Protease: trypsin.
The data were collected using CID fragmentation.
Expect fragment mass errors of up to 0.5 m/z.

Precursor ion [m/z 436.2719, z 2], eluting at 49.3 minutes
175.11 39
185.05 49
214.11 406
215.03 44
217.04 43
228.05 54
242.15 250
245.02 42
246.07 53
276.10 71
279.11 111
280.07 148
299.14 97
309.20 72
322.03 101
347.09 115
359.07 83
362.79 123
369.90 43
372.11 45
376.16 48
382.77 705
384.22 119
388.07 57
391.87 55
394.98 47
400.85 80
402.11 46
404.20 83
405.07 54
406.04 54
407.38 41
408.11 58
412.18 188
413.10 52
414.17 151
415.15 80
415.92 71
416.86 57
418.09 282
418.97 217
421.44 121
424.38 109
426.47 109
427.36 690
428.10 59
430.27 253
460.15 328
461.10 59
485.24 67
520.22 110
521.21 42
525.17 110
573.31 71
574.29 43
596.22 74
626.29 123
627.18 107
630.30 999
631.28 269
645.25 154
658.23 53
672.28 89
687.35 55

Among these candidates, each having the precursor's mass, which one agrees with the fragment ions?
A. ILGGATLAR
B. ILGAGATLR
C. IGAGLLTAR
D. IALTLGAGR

C = IGAGLLTAR. Matched ions (b and y): 7 for A, 4 for B, 11 for C and 4 for D.

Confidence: 99%
Annotated peaks: 175.11 is y1; 214.11 is a3; 228.05 is y2-H2O; 242.15 is b3; 246.07 is y2; 299.14 is b4; 347.09 is y3; 384.22 is a5; 412.18 is b5; 413.10 is b5+i; 427.36 is parent-H2O^2; 460.15 is y4; 461.10 is y4+i; 525.17 is b6; 573.31 is y5; 626.29 is b7; 630.30 is y6; 631.28 is y6+i